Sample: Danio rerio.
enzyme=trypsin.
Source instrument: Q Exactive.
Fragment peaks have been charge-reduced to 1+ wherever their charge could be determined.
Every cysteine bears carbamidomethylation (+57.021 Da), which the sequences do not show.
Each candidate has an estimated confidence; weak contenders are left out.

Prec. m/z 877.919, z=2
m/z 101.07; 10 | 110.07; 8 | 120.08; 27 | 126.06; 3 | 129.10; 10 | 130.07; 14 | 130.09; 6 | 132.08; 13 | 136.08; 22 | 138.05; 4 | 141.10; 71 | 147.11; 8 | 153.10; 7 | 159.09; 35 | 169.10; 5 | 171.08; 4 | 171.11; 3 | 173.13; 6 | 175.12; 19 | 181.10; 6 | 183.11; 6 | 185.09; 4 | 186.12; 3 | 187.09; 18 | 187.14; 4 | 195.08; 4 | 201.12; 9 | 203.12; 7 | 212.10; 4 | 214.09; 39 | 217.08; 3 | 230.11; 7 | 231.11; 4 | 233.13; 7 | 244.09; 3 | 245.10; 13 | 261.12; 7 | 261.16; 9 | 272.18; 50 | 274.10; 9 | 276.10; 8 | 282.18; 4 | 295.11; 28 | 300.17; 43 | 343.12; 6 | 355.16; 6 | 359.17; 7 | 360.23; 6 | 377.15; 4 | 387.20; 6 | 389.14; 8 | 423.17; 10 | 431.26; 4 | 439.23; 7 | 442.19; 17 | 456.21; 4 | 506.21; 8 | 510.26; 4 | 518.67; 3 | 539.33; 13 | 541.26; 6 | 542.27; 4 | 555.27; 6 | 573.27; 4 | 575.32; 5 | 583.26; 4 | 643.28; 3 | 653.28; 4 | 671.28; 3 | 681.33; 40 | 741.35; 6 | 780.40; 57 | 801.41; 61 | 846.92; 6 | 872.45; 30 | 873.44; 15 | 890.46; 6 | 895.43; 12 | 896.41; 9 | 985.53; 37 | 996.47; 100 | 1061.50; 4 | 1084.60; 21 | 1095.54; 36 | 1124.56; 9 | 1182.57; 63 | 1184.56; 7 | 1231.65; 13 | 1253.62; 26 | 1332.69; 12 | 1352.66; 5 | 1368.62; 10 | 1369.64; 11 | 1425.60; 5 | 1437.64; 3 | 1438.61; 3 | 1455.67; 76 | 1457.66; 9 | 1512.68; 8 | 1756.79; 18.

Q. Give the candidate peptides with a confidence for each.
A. LWSDASVTDVGNAYTR (0.99)

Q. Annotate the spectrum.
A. y1 = 175.12, y3 = 439.23, y4 = 510.26, y6 = 681.33, y7 = 780.40, y8 = 895.43, y9 = 996.47, y10 = 1095.54, y11 = 1182.57, y12 = 1253.62, y13 = 1368.62, y14 = 1455.67, b2 = 300.17, b3 = 387.20, b5 = 573.27, y14-H2O = 1437.64, b7-H2O = 741.35, a2 = 272.18, internal VT-CO = 173.13, internal VT-H2O = 183.11, internal VT = 201.12, internal TD = 217.08, internal SDA = 274.10, internal WSD = 389.14, imm(Y) = 136.08, imm(W) = 159.09